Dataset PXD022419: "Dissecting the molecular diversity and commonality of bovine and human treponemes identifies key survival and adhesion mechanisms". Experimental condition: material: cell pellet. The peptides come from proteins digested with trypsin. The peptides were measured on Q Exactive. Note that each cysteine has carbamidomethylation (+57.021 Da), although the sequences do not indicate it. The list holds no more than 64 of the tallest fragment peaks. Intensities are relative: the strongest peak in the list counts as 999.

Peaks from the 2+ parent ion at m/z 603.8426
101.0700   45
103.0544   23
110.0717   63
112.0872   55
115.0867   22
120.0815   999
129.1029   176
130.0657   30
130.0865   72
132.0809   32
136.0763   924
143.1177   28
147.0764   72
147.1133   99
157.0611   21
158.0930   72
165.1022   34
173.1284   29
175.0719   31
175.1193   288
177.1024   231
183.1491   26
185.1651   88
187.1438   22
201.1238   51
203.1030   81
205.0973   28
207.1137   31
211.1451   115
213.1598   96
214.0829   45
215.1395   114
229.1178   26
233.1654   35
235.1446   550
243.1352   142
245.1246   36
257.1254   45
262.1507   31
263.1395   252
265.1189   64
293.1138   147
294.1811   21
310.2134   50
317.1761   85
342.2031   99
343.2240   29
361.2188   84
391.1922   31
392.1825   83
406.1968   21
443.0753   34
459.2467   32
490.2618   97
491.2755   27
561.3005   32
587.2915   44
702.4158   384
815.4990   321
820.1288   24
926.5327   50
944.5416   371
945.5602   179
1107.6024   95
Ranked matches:
- VYELVLEVSR	0.99
Theoretical neutral mass: 1205.6656 Da
Error: +4.2 ppm
Bonds covered: 8 of 9
Residues whose order the peaks leave open: V5-L6
Peaks accounted for: 175.1193 is y1; 262.1507 is y2; 361.2188 is y3; 490.2618 is y4; 702.4158 is y6; 815.4990 is y7; 944.5416 is y8; 1107.6024 is y9; 263.1395 is b2; 392.1825 is b3; 158.0930 is y1-NH3; 926.5327 is y8-H2O; 235.1446 is a2; 185.1651 is internal-LV-CO; 201.1238 is internal-EV-CO; 213.1598 is internal-LV; 215.1395 is internal-EL-CO; 229.1178 is internal-EV; 243.1352 is internal-EL; 265.1189 is internal-YE-CO; 293.1138 is internal-YE; 342.2031 is internal-ELV; 406.1968 is internal-YEL; 112.0872 is imm(R-NH3); 136.0763 is imm(Y)